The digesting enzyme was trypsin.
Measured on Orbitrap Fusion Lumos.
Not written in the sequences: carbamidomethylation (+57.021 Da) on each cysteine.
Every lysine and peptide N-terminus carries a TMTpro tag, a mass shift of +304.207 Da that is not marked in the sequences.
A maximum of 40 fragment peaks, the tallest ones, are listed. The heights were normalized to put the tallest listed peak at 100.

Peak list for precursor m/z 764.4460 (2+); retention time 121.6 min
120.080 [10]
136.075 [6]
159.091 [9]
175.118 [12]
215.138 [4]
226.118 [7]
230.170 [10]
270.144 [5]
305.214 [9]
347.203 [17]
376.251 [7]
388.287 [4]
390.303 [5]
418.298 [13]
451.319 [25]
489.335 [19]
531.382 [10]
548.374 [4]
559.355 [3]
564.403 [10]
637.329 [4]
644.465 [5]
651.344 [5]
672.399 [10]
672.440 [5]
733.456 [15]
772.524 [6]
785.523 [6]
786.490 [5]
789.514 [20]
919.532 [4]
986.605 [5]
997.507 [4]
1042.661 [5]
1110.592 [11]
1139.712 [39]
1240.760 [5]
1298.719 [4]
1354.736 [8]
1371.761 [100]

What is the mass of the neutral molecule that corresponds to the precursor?
Applying (m/z − 1.00728) × 2 yields 1526.877 Da.

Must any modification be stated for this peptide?
Negative.

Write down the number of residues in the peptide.
10 amino acid residues.

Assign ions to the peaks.
120.080	immonium F
175.118	y1
305.214	whole tag
347.203	y3
390.303	a1
418.298	b1
531.382	b2
644.465	b3
772.524	b4
997.507	y8
1110.592	y9

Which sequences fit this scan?
ILIQFFDTAR (secure, 99%)